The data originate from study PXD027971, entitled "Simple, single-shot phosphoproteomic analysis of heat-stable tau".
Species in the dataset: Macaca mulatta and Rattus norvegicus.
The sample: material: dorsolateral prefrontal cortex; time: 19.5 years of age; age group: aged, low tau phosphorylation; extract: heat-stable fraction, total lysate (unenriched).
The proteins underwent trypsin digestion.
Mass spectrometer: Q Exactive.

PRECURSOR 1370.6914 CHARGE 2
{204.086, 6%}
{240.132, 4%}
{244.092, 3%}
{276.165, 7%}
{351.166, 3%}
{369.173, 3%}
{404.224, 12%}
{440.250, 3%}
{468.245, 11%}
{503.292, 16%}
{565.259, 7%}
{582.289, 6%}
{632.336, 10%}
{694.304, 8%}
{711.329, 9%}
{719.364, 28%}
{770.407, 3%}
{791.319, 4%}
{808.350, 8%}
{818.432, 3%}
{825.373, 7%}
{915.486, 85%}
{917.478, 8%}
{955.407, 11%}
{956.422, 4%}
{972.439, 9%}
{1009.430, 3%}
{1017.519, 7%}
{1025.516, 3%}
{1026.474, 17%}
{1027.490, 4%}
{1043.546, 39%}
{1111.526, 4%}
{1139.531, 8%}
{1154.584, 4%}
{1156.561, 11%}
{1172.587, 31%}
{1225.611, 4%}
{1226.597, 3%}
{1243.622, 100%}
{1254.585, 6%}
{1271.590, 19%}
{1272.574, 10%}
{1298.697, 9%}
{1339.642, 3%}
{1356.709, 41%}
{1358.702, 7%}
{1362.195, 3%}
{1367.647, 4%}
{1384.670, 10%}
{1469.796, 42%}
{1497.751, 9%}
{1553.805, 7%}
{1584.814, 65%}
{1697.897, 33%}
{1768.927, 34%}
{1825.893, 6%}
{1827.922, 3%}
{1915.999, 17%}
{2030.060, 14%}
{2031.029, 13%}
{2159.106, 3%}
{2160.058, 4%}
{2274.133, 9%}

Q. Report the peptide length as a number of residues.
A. 24 amino acid residues.

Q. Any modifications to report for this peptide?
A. Yes. What should be reported: cyclisation to pyroglutamate on the N-terminus.

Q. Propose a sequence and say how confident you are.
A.
  (pyro)-QKEVNENFAIDLIAEQPVSEVQTR, probability 0.99

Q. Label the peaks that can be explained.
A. {"y11": 1243.622, "y8": 915.486, "y14": 1584.814, "y13": 1469.796, "y12": 1356.709, "y9": 1043.546, "y16": 1768.927, "y15": 1697.897, "y10": 1172.587, "y6": 719.364, "b11": 1271.590, "y17": 1915.999, "y4": 503.292, "y18": 2030.060, "y3": 404.224, "b4": 468.245, "b8-NH3": 955.407, "b10": 1156.561, "y5": 632.336, "b12": 1384.670, "b8": 972.439, "b6": 711.329, "b13": 1497.751, "b6-NH3": 694.304, "b10-NH3": 1139.531, "b7-NH3": 808.350, "y2": 276.165, "b5-NH3": 565.259, "b7": 825.373, "b5": 582.289, "b16": 1825.893, "b12-NH3": 1367.647, "y11-H2O": 1225.611, "y10-H2O": 1154.584, "b2": 240.132, "precursor-NH3++": 1362.195, "b3": 369.173, "y7": 818.432, "y11-NH3": 1226.597, "y19": 2159.106, "a4": 440.250, "b3-H2O": 351.166, "int(NE)": 244.092}

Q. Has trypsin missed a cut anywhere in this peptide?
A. Cleavage did not occur after K2; the total is 1.

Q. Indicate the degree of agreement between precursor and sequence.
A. From the calculated m/z, 1370.6930, an error of -1.2 ppm follows.

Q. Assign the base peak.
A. The annotation at m/z 1243.622 is y11, which stands for the last 11 residues (AEQPVSEVQTR), charge 1+.